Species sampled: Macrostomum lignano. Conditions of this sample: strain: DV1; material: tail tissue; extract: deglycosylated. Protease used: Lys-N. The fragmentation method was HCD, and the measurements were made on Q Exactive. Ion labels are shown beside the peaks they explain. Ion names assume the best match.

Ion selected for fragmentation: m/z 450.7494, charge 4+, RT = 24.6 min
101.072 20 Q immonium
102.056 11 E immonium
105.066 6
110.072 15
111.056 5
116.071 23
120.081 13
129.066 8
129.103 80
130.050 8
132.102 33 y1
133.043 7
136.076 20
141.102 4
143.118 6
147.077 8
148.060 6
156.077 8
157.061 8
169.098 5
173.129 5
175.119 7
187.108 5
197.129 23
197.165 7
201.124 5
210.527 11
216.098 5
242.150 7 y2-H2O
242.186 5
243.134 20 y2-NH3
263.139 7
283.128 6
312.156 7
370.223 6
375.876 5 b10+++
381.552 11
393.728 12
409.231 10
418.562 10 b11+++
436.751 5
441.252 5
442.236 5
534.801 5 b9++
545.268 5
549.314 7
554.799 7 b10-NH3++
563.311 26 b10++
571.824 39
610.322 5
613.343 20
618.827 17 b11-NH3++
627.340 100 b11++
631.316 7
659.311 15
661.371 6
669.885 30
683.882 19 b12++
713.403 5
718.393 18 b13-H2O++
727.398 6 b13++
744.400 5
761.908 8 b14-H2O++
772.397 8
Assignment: KRAALERENGQLSSQL (0.90)
Modifications: none | Chemical formula: C74H130N26O26 | Calculated mass: 1798.9650 Da | Error: +2.0 ppm | Cleavages seen: 6 of 15 | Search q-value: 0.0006 | Precursor neutral mass: 1798.968 Da